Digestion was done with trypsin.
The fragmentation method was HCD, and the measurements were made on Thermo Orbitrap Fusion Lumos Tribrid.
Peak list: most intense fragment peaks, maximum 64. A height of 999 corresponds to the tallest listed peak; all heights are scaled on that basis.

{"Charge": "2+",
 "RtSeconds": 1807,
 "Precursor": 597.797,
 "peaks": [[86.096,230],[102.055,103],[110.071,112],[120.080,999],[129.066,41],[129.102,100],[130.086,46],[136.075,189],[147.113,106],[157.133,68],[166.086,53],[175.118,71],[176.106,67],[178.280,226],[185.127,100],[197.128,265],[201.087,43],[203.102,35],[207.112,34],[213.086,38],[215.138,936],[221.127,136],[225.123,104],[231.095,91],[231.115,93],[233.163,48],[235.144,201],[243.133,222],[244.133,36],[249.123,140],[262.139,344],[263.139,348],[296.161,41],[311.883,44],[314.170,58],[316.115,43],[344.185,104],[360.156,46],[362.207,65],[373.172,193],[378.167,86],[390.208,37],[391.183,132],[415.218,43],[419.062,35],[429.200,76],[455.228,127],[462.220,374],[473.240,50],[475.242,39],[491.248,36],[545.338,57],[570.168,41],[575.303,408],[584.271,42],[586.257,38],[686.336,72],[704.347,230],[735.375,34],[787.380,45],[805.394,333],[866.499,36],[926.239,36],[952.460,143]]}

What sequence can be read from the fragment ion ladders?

Precursor m/z = 597.797, charge = 2+, neutral mass = 1193.579 Da.

y series, read from the C-terminus, starting from water plus a proton (19.018):
y1 147.113: +128.095 = K
y2 262.139: +115.026 = D
y3 391.183: +129.044 = E
y4 462.220: +71.037 = A
y5 575.303: +113.083 = L/I
y6 704.347: +129.044 = E
y7 805.394: +101.047 = T
y8 952.460: +147.066 = F
Intact peptide (MH+) less the final y ion: 242.13 = tentatively E + L/I, or K + N, order unknown

From the N-terminus, the b series, with one proton (1.007) as its origin:
b2 243.133: +242.126 = tentatively E + L/I, or K + N, order unknown
b4 491.248: +248.115 = tentatively F + T, order unknown

What the steps support is (242.126 Da)FTELAEDK; they leave the rest open. L = Leu or Ile.

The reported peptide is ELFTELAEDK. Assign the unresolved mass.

Gap 242.126 -> EL (242.127)
The peptide's calculated mass is 1193.582 Da.

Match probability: 0.99
Peak identities:
immonium L/I	86.096
a1	102.055
immonium F	120.080
y1-18	129.102
y1-17	130.086
y1	147.113
int(LA-28)	157.133
int(LA)	185.127
int(AE)	201.087
a2	215.138
int(FT-28)	221.127
b2-18	225.123
int(FT-18)	231.115
b2	243.133
int(FT)	249.123
y2	262.139
int(ELA-18)	296.161
int(ELA)	314.170
int(AED)	316.115
int(FTE-18)	360.156
a3	362.207
y3-18	373.172
int(FTE)	378.167
y3	391.183
int(TELA)	415.218
int(LAED)	429.200
y4	462.220
b4-18	473.240
b4	491.248
y5	575.303
y6-18	686.336
y6	704.347
y7-18	787.380
y7	805.394
y8	952.460